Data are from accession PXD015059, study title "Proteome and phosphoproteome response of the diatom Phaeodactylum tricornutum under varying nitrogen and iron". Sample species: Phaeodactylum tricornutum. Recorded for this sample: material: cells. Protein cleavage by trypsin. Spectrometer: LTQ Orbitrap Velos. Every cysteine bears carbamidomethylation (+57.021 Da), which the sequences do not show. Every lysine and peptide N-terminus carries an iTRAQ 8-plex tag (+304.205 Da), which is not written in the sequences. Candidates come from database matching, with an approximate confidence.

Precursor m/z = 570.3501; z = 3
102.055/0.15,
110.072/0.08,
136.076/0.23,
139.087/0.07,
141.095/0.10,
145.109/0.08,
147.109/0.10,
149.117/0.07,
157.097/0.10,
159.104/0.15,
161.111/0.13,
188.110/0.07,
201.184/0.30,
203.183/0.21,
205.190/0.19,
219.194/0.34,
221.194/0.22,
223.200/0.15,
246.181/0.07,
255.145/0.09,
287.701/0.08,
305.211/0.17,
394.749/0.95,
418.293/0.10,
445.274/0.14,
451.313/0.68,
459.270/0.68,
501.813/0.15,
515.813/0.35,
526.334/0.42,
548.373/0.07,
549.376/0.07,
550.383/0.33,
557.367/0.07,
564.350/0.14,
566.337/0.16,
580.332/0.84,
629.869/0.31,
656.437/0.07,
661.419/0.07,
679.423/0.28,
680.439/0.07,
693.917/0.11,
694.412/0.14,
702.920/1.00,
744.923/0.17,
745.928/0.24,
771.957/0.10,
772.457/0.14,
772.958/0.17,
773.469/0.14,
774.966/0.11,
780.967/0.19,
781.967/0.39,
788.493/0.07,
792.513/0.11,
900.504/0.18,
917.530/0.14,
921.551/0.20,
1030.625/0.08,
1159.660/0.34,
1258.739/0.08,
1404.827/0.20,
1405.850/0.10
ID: LRVDEIEVK
Est. probability: 99%
Mods: only the fixed ones
Chemical formula: C62[13C]14H133N19[15N]2O22
Calculated monoisotopic mass: 1708.0344 Da
Explained intensity: 48%
Observed mass: 1708.028 Da
Explained peaks: E immonium = 102.055; b2++ = 287.701; cleaved tag = 305.211; b4++ = 394.749; b1 = 418.293; y1 = 451.313; b5++ = 459.270; b6++ = 515.813; y2 = 550.383; b2-NH3 = 557.367; prec-H2O+++ = 564.350; b7++ = 580.332; b8++ = 629.869; b3-NH3 = 656.437; y3-H2O = 661.419; y3 = 679.423; b4 = 788.493; y4 = 792.513; b5-NH3 = 900.504; b5 = 917.530; y5 = 921.551; b6 = 1030.625; b7 = 1159.660; b8 = 1258.739